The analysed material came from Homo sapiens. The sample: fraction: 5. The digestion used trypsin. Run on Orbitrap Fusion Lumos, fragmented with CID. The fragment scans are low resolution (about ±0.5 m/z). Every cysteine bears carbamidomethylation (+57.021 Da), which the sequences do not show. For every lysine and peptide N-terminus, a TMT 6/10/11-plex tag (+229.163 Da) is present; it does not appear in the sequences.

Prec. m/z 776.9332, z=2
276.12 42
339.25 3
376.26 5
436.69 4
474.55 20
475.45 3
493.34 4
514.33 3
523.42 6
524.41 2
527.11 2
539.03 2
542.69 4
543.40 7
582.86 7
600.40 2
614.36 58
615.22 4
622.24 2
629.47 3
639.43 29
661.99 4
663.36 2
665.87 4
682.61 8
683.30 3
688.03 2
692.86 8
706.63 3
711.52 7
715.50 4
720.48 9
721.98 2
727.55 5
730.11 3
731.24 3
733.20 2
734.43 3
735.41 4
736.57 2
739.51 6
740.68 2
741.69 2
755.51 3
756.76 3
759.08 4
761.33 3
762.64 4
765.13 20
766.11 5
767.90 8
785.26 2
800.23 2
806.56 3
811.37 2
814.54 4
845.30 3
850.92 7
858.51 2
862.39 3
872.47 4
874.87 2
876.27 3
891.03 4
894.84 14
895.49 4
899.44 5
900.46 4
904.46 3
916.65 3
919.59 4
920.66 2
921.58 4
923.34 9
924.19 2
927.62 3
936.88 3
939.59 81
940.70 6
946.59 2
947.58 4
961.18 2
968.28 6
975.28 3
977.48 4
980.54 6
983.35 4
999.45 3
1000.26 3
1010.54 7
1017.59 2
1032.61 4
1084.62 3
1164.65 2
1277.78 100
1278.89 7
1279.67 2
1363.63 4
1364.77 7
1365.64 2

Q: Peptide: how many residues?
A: The peptide is 12 residues long.

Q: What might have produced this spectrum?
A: EALPVSLPQIPC (almost certain, 99%)

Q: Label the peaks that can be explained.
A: y(2) (276.12), y(5) (614.36), y(9) (1010.54), b(3) (543.40), b(5) (739.51), b(7) (939.59), b(9) (1164.65), b(10) (1277.78), y(8)-H2O (895.49), b(7)-H2O (921.58), a(5) (711.52), precursor-H2O^2+ (767.90), y(5) iso1 (615.22), b(5) iso1 (740.68), b(7) iso1 (940.70), b(10) iso1 (1278.89)

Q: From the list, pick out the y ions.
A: y2, y5 and y9.